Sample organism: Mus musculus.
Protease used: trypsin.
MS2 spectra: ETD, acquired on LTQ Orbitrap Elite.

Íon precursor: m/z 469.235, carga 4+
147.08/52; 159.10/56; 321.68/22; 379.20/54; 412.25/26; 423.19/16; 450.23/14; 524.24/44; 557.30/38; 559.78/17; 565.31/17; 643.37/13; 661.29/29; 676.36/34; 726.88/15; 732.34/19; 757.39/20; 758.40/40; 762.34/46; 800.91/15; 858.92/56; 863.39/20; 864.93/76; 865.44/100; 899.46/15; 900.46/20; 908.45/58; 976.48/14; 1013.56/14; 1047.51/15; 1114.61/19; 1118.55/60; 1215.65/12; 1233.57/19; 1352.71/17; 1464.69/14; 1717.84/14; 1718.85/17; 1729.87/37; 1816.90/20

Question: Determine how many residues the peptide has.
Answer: Residue count: 16.

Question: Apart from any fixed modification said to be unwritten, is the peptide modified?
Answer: No modification to report.

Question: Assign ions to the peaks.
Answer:
z1: 159.10
z3: 412.25
z5^2: 321.68
z6: 757.39
z6^2: 379.20
z8: 899.46
z8^2: 450.23
z10^2: 557.30
z12^2: 676.36
z13^2: 726.88
z15^2: 864.93
c1: 147.08
c3: 423.19
c4: 524.24
c5: 661.29
c6: 762.34
c7: 863.39
c8: 976.48
c9: 1047.51
c10: 1118.55
c10^2: 559.78
c11: 1233.57
c13^2: 732.34
c15^2: 858.92
z5+H: 643.37
z6+H: 758.40
z9+H: 1013.56
z10+H: 1114.61
z11+H: 1215.65
z12+H: 1352.71
z15+H: 1729.87
z15^2 iso1: 865.44

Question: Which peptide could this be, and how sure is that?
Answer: EEFTHTTLAADVMRPR [0.99]

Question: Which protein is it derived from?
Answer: H(+)/Cl(-) exchange transporter 3 (Clcn3, P51791), residues 646 to 661.